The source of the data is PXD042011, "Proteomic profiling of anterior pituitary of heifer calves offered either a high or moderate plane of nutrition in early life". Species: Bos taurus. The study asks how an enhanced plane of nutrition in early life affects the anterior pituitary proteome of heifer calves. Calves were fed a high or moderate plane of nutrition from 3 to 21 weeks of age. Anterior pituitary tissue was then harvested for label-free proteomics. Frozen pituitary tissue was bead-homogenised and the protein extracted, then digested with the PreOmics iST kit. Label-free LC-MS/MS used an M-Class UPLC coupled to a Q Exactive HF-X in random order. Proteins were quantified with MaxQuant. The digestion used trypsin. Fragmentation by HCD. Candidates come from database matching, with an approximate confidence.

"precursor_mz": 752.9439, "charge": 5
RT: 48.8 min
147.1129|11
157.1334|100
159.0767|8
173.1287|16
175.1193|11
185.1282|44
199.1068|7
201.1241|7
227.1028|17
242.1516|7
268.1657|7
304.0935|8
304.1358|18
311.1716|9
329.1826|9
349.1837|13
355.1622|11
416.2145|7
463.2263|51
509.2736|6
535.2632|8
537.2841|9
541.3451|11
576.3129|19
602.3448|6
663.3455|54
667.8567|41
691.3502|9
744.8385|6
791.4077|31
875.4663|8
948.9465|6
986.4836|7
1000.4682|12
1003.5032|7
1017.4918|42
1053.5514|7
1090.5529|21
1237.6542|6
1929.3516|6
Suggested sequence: ALATLNHPNIVHYHNC[+57.0215]WDGHDYDPEQSLNSSR, fairly confident
PTMs: carbamidomethylation on C16 | Error: -1.1 ppm | Bond coverage: 8 of 31 | Precursor neutral mass: 3759.683 Da
Peak assignments:
* 157.1334 = a2
* 173.1287 = internal SL-CO
* 175.1193 = y1
* 185.1282 = b2
* 199.1068 = internal PE-CO
* 201.1241 = internal SL
* 227.1028 = internal PE
* 311.1716 = internal TLN-H2O
* 329.1826 = internal TLN
* 349.1837 = y3
* 355.1622 = internal PEQ
* 463.2263 = y4
* 576.3129 = y5
* 663.3455 = y6
* 791.4077 = y7
* 1000.4682 = y9-NH3
* 1017.4918 = y9